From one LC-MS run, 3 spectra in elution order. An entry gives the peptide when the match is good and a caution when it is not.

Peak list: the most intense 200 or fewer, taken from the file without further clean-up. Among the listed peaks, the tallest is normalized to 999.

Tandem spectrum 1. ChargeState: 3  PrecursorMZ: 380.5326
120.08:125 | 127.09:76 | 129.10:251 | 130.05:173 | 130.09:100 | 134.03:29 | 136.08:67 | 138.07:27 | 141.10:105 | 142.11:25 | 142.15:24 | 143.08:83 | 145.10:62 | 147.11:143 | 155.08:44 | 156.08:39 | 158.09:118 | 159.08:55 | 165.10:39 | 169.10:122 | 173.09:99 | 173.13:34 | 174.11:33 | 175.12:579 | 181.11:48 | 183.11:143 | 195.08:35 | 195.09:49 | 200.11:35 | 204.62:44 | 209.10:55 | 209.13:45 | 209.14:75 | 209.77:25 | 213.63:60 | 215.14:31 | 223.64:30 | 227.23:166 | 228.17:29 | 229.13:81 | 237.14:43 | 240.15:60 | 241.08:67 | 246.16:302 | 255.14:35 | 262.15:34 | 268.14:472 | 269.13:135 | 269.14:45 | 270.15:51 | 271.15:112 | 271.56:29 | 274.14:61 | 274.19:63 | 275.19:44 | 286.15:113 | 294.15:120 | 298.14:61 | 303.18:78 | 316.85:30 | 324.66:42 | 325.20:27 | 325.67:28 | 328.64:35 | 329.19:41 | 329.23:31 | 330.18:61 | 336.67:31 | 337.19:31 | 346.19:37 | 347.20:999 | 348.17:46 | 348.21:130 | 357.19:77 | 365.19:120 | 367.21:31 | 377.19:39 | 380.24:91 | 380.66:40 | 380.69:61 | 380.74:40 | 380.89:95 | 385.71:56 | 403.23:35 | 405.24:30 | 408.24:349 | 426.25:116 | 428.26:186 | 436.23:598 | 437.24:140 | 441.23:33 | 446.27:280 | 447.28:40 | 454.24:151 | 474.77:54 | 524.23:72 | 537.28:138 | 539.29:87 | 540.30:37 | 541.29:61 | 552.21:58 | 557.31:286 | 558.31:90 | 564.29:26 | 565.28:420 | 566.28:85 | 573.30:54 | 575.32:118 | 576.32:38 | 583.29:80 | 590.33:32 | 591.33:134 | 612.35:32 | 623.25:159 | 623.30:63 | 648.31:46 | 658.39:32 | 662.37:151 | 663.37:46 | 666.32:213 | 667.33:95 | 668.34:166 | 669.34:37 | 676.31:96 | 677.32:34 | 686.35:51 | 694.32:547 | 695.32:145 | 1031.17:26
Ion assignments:
- 175.12: y1
- 246.16: y2
- 347.20: y3
- 174.11: y3^2
- 446.27: y4
- 223.64: y4^2
- 557.31: y5
- 686.35: y6
- 286.15: b2
- 454.24: b4
- 583.29: b5
- 694.32: b6
- 158.09: y1-NH3
- 229.13: y2-NH3
- 329.19: y3-H2O
- 330.18: y3-NH3
- 165.10: y3-H2O^2
- 428.26: y4-H2O
- 539.29: y5-H2O
- 270.15: y5-H2O^2
- 668.34: y6-H2O
- 268.14: b2-H2O
- 269.13: b2-NH3
- 365.19: b3-H2O
- 436.23: b4-H2O
- 565.28: b5-H2O
- 676.31: b6-H2O
- 426.25: a4
- 666.32: a6
- 145.10: TA-CO internal
- 155.08: TA-H2O internal
- 173.09: TA internal
- 241.08: EE(-h2o) internal
- 298.14: PAE internal
- 325.20: RPA internal
- 269.14: b2-H2O 13C
- 348.21: y3 13C
- 437.24: b4-H2O 13C
- 447.28: y4 13C
- 540.30: y5-H2O 13C
- 558.31: y5 13C
- 566.28: b5-H2O 13C
- 667.33: a6 13C
- 669.34: y6-H2O 13C
- 677.32: b6-H2O 13C
- 695.32: b6 13C
Call: ERPAEE(-h2o)VTAR - 0.85; or ERPAE(-h2o)EVTAR - 0.05
Too few site-determining ions to place the modification firmly.
Mods: dehydration on E6; Chemical formula: C47H78N16O17; Monoisotopic mass: 1138.5731 Da; Backbone bonds with an ion: 7 of 9; Precursor neutral mass: 1138.576 Da

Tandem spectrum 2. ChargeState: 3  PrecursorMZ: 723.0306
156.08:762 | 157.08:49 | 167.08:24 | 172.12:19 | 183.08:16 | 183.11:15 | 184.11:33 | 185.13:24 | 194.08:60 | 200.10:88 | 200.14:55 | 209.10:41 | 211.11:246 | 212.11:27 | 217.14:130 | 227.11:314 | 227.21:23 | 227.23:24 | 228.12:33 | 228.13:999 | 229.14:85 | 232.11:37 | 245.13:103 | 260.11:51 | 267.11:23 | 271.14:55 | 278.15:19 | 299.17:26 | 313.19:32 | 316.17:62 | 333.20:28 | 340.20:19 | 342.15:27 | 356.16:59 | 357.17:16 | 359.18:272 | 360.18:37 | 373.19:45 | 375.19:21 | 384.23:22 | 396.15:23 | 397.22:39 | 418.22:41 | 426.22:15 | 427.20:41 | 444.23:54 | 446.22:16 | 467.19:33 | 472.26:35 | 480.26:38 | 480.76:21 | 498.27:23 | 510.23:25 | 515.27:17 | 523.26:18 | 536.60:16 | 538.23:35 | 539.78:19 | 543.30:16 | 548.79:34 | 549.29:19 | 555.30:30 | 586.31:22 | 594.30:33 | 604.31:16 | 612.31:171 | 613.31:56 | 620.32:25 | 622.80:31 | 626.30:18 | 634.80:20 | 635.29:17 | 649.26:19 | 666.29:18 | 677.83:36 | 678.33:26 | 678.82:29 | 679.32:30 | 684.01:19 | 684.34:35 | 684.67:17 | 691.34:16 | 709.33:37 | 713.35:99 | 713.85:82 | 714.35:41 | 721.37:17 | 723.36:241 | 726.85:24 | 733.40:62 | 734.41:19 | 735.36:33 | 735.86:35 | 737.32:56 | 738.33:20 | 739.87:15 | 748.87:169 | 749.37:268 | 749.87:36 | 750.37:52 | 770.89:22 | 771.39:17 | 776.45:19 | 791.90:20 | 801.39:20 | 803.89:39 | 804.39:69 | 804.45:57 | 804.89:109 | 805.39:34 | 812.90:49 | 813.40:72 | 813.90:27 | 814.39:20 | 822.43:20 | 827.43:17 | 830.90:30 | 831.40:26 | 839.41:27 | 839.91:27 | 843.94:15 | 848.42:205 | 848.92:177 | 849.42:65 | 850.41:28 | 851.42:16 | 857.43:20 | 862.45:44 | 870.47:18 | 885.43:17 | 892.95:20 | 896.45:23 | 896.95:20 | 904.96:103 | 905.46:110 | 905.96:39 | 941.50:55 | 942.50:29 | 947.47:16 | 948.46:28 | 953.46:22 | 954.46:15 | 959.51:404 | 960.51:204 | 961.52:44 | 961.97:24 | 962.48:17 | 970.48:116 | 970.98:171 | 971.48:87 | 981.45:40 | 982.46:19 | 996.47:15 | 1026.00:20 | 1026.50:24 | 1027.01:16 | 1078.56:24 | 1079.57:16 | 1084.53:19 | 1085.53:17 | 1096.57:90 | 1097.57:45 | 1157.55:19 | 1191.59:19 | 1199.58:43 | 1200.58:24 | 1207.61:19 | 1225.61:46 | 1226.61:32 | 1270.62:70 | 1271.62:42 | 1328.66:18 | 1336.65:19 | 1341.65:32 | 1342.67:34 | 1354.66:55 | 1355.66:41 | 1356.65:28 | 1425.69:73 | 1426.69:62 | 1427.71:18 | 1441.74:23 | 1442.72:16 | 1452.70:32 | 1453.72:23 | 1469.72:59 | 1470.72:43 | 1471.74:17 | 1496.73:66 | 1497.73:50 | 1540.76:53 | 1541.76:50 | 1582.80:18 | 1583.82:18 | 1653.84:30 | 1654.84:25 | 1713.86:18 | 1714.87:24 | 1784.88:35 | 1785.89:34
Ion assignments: no ion series assigned
Call: no reliable match
Precursor neutral mass: 2166.070 Da

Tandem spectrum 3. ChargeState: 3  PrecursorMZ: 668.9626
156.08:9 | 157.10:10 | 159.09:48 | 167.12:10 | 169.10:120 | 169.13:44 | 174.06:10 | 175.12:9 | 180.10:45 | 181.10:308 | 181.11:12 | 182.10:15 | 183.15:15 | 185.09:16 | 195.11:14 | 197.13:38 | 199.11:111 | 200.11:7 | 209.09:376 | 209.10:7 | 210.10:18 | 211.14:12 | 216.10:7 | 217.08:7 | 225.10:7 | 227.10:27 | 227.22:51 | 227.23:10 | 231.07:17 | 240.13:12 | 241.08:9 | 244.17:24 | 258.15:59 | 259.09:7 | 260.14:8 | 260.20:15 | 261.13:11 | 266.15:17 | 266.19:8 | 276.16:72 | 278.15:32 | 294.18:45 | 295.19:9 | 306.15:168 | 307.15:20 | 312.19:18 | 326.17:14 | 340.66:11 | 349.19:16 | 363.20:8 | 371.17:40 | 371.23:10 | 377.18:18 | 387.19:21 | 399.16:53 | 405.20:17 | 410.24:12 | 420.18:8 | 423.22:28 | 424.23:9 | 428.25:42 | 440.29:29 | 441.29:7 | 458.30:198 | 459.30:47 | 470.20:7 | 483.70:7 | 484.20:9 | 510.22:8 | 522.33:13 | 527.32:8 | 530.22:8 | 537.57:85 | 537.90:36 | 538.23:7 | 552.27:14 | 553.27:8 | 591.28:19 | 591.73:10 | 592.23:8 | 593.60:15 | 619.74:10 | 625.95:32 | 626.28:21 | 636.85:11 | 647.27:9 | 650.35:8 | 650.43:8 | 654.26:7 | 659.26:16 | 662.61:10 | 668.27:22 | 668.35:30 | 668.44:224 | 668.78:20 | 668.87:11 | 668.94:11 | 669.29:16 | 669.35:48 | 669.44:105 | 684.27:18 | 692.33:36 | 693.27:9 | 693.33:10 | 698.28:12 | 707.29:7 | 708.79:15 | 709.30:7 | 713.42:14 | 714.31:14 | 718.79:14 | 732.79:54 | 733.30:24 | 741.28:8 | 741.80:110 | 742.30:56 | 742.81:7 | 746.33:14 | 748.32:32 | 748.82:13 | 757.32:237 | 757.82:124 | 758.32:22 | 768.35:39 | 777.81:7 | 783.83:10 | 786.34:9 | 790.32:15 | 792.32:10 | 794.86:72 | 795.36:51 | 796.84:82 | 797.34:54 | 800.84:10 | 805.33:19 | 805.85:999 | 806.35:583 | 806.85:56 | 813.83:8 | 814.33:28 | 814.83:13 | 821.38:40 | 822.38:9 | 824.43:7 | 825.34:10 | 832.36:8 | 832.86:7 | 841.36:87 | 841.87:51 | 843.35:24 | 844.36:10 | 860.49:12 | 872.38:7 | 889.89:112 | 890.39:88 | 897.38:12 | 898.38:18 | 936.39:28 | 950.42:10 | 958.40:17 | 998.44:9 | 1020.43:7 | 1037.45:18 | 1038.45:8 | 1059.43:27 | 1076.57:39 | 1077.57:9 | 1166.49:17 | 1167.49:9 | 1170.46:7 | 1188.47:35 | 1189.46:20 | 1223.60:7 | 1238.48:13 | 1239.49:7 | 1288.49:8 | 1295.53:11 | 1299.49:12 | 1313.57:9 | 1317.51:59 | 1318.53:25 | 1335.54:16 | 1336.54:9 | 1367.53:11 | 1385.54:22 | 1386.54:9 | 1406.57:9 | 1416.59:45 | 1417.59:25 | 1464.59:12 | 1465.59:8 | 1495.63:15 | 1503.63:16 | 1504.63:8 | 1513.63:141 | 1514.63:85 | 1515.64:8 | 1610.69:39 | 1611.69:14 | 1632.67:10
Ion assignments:
- 276.16: y2
- 405.20: y3
- 591.28: y4
- 692.33: y5
- 821.38: y6
- 1059.43: y8
- 530.22: y8^2
- 1188.47: y9
- 1317.51: y10
- 659.26: y10^2
- 1416.59: y11
- 708.79: y11^2
- 1513.63: y12
- 757.32: y12^2
- 1610.69: y13
- 805.85: y13^2
- 841.36: y14^2
- 889.89: y15^2
- 593.60: y15^3
- 625.95: y16^3
- 227.10: b2
- 1313.57: b12
- 258.15: y2-H2O
- 387.19: y3-H2O
- 1170.46: y9-H2O
- 1299.49: y10-H2O
- 1495.63: y12-H2O
- 748.32: y12-H2O^2
- 796.84: y13-H2O^2
- 832.36: y14-H2O^2
- 209.09: b2-H2O
- 306.15: b3-H2O
- 377.18: b4-H2O
- 1166.49: b11-H2O
- 1295.53: b12-H2O
- 199.11: a2
- 167.12: PP-CO internal
- 169.10: PA internal
- 169.13: PV-CO internal
- 195.11: PP internal
- 197.13: PV internal
- 241.08: EE-H2O internal
- 259.09: EE internal
- 266.15: PPA internal
- 294.18: PPV internal
- 326.17: PVE internal
- 363.20: PPAP internal
- 423.22: PPVE internal
- 552.27: PPVEE internal
- 159.09: imm. W
- 200.11: a2 13C
- 210.10: b2-H2O 13C
- 295.19: PPV internal 13C
- 307.15: b3-H2O 13C
- 424.23: PPVE internal 13C
- 553.27: PPVEE internal 13C
- 626.28: y16^3 13C
- 693.33: y5 13C
- 709.30: y11^2 13C
- 748.82: y12-H2O^2 13C
- 757.82: y12^2 13C
- 758.32: y12^2 13C2
- 797.34: y13-H2O^2 13C
- 806.35: y13^2 13C
- 806.85: y13^2 13C2
- 822.38: y6 13C
- 832.86: y14-H2O^2 13C
- 841.87: y14^2 13C
- 890.39: y15^2 13C
- 1167.49: b11-H2O 13C
- 1189.46: y9 13C
- 1417.59: y11 13C
- 1514.63: y12 13C
- 1515.64: y12 13C2
- 1611.69: y13 13C
Call: EPPAPPVEETDETWEEK with a sodium ion in place of a proton (+21.982 Da) (unlocalised) - 0.90
Precursor neutral mass: 2003.866 Da

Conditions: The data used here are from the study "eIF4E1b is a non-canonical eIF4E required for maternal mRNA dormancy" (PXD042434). The sample material stems from Danio rerio. enzyme=trypsin. How were the ions fragmented? By HCD.